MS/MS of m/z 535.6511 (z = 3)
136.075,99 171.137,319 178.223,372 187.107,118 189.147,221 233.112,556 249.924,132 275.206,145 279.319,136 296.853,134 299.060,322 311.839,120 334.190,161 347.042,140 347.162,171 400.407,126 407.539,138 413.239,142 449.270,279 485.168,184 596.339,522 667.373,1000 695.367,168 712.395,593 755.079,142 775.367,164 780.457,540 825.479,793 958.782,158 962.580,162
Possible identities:
#1 KVGEALNLLAFSSKK (good, 90%)
Chemical formula: C73H125N19O21
Calculated mass: 1603.9297 Da
Share of listed intensity explained: 53%
Bonds covered: 6 of 14
Stretches of unproven order: K1-N7
Matched peaks: y2 at 275.206 | y6^2 at 334.190 | b8^2 at 413.239 | y4 at 449.270 | y5 at 596.339 | y6 at 667.373 | b7-NH3 at 695.367 | b7 at 712.395 | y7 at 780.457 | b8 at 825.479

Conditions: The proteins underwent trypsin digestion. How were the spectra acquired? On Orbitrap Fusion Lumos, using HCD.